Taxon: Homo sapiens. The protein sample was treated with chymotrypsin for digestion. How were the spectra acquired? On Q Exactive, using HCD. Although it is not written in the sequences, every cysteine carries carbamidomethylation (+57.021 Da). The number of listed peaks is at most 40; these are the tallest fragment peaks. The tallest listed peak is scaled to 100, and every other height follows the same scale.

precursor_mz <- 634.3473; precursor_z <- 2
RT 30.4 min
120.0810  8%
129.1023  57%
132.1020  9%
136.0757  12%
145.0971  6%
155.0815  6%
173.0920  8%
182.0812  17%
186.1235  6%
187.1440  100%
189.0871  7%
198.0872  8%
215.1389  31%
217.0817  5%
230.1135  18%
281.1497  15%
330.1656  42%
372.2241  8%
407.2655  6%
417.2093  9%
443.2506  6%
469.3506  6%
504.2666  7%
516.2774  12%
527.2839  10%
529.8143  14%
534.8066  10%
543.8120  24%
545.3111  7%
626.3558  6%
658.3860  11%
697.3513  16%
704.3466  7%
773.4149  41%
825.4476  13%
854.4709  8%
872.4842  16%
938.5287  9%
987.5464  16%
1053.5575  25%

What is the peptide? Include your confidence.
TIDLKSGSGKVY, 99%

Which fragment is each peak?
y1 182.0812, y2 281.1497, y7 697.3513, y8 825.4476, y9 938.5287, y10 1053.5575, y10++ 527.2839, b2 215.1389, b3 330.1656, b4 443.2506, b10 987.5464, b11++ 543.8120, b11-H2O++ 534.8066, a2 187.1440, int. GK 186.1235, int. SGKV 372.2241, Imm-Y 136.0757

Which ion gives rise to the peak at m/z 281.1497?
m/z 281.1497 is labelled y2, which refers to the last 2 residues (VY), charge 1+.